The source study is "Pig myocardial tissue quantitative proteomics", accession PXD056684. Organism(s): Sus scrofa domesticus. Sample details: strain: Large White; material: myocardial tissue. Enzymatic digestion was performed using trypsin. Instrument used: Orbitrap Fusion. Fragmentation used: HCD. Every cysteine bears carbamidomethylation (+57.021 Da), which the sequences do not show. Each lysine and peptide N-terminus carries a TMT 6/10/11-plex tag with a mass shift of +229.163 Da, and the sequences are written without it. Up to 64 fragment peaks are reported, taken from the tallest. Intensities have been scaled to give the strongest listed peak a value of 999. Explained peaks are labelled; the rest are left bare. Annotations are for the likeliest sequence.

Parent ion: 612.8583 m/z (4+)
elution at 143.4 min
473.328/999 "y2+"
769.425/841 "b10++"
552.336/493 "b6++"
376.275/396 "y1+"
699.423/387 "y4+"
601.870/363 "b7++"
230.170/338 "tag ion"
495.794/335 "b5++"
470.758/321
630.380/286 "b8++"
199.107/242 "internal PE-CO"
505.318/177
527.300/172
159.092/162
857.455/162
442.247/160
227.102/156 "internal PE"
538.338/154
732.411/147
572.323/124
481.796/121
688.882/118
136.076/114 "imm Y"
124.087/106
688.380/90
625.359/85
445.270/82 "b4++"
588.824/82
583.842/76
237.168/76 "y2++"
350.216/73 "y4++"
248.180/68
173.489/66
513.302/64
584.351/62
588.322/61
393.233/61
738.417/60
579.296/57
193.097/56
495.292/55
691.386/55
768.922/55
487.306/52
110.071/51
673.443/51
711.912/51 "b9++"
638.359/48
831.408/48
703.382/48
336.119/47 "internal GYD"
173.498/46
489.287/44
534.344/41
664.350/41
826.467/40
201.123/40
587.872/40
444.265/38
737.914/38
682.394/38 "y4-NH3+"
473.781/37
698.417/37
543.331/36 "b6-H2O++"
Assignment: KGMNTLVGYDLVPEPK
Probability: 0.99
Mods: only the fixed ones
Mass error: -1.0 ppm
Share of listed intensity explained: 59%
From protein: Cytochrome c oxidase subunit 5A, mitochondrial (COX5A, A0A4X1TPC0)
Residues: 74-89
Precursor neutral mass: 2447.404 Da
Residues the ladder does not order: K1-N4, L11-V12, P13-E14